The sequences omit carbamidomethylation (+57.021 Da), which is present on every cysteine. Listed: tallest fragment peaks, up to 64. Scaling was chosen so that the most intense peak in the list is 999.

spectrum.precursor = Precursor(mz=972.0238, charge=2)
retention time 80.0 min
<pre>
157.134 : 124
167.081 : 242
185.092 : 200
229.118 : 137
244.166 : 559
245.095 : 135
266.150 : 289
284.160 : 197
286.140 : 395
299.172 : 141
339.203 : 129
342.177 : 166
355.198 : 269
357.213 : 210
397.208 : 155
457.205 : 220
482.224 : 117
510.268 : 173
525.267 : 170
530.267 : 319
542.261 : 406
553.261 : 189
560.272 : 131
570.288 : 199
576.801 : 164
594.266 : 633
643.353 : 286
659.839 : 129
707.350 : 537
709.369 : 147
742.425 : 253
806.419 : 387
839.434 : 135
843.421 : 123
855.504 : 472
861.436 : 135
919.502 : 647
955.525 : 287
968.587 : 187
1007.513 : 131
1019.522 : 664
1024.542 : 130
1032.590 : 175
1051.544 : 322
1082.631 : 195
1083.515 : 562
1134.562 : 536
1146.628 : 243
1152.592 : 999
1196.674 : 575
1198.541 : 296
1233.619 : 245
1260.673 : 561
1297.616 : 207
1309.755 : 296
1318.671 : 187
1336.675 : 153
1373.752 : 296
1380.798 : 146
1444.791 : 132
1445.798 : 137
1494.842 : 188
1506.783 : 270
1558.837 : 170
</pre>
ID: IDGVNALNNILVIGM[Oxidation]TNR
Posterior probability: 99%
PTMs: oxidation on M15; Explained intensity: 48%; Cleavages seen: 12 of 17; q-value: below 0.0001; Protein match: Vesicle-fusing ATPase (EHI_004640, C4LYS4); Measured neutral mass: 1942.033 Da
Labelled peaks: 594.266 y5, 707.350 y6 +I, 806.419 y7 +V, 919.502 y8 +L, 1032.590 y9 +I, 1146.628 y10 +N, 1260.673 y11 +N, 1373.752 y12 +L, 1444.791 y13 +A, 1558.837 y14 +N, 229.118 b2 +ID, 286.140 b3 +G, 570.288 b6 +VNA, 1024.542 b10, 530.267 y5-CH4SO, 643.353 y6-CH4SO, 742.425 y7-CH4SO, 855.504 y8-CH4SO, 968.587 y9-CH4SO, 1082.631 y10-CH4SO, 1196.674 y11-CH4SO, 1309.755 y12-CH4SO, 1380.798 y13-CH4SO, 1494.842 y14-CH4SO, 482.224 b5-NH3, 553.261 b6-NH3, 1007.513 b10-NH3, 299.172 int. NAL, 342.177 int. LNN, 1445.798 y13+i
Apparently also in the isolation window: KYPLADYSLTPSVAIVDPM[Oxidation]FTM[Oxidation]SLPK [z=3] - 244.166 y2, 839.434 y7, 1051.544 b9, 1083.515 y9, 1152.592 b10, 1198.541 y10, 1297.616 y11, 1336.675 b12, 1506.783 b14

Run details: Material from Entamoeba histolytica HM-1:IMSS was analysed. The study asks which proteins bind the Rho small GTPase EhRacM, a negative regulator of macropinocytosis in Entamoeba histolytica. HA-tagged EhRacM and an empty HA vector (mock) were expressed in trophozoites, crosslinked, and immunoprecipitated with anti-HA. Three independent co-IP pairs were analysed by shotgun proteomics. Sample details: strain: HM-1:IMSS; material: trophozoites; genotype: HA-EhRacM overexpression; treatment: DSP crosslinking; medium: BIS medium; extract: anti-HA co-immunoprecipitation eluate. Digestion: trypsin. MS instrument: Orbitrap Fusion Lumos.